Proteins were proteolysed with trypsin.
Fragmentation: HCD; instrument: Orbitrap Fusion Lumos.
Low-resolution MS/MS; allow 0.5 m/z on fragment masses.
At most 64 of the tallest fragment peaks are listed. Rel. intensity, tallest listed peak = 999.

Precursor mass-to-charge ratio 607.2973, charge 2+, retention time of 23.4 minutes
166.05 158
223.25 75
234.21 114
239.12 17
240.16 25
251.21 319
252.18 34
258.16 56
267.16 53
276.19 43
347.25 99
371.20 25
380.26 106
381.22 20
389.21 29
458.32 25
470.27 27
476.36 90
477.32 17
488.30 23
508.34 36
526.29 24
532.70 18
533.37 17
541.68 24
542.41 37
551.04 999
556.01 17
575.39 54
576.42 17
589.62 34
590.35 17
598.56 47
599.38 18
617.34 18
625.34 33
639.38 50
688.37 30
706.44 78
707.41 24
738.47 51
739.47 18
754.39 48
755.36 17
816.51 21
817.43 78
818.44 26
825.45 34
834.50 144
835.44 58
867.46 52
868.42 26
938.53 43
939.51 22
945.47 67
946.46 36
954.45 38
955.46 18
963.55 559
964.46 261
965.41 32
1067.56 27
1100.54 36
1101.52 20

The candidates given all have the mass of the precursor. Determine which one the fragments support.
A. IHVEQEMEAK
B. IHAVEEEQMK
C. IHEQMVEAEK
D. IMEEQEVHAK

Best fit: C
How many b and y ions match? 7 for A, 5 for B, 17 for C and 3 for D.

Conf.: 0.99
Ion assignments:
- a2, 223.25
- b2-NH3, 234.21
- b2, 251.21
- y2-H2O, 258.16
- y2, 276.19
- y3, 347.25
- b3, 380.26
- b3 13C, 381.22
- y4-H2O, 458.32
- y4, 476.36
- y4 13C, 477.32
- b4, 508.34
- y9^2, 551.04
- y5, 575.39
- y5 13C, 576.42
- precursor-H2O^2, 598.56
- b5, 639.38
- y6-H2O, 688.37
- y6, 706.44
- y6 13C, 707.41
- b6, 738.47
- b6 13C, 739.47
- y7-H2O, 816.51
- y7-NH3, 817.43
- y7-NH3 13C, 818.44
- y7, 834.50
- y7 13C, 835.44
- b7, 867.46
- b7 13C, 868.42
- b8, 938.53
- b8 13C, 939.51
- y8-H2O, 945.47
- y8, 963.55
- y8 13C, 964.46
- b9, 1067.56
- y9, 1100.54
- y9 13C, 1101.52